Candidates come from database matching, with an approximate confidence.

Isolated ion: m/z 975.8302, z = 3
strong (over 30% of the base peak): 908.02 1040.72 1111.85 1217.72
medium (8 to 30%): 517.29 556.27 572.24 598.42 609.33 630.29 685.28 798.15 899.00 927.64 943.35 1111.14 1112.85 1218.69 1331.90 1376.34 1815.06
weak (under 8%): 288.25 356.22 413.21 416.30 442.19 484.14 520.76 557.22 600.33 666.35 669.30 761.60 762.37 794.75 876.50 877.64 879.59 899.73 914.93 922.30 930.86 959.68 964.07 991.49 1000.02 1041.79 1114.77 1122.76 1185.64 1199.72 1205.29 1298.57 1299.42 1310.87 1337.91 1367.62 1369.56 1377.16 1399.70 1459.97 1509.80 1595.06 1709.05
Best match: (+229.16)-NEVILELAPEEGANPEDDMLTQLR (99%)
Mods: a TMT 6/10/11-plex tag on the N-terminus | Elemental formula: C122[13C]4H206N31[15N]O45S | Error: +1.6 ppm | Intensity explained: 76% | Cleavages seen: 17 of 23 | Precursor neutral mass: 2924.469 Da | Order not shown by the fragments: N1-V3, L5-E6, P9-E10, G12-A13, P15-E16
Peaks accounted for: 1111.85 = b8, 1217.72 = y10, 908.02 = y16++, 1040.72 = b7, 798.15 = b13++, 517.29 = y4, 1376.34 = b23++, 927.64 = b6, 1331.90 = y11, 1112.85 = b8 isotope, 899.00 = y16-H2O++, 1815.06 = y16, 609.33 = y10++, 630.29 = y5, 685.28 = b4, 943.35 = y17++, 1218.69 = y10 isotope, 572.24 = b3, 1205.29 = b20++, 1709.05 = b14, 416.30 = y3, 1041.79 = b7 isotope, 1199.72 = y10-H2O, 1595.06 = b13, 876.50 = y7, 1459.97 = y13, 288.25 = y2, 666.35 = y11++, 1337.91 = b10, 991.49 = y8, 761.60 = y6, 1310.87 = b22-H2O++, 1000.02 = y18++, 877.64 = y7 isotope

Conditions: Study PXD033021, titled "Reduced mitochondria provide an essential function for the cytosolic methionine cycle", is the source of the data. The sample analysed here came from Paratrimastix pyriformis. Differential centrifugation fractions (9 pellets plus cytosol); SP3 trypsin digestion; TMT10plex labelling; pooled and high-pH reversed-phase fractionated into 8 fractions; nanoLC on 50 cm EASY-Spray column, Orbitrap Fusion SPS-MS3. Experimental condition: material: cells; tmt channels: differential centrifugation subcellular fractions (LOPIT). The proteins had been digested by trypsin. The instrument was Orbitrap Fusion, and the fragmentation method was CID. Fragment m/z values are accurate only to about 0.5.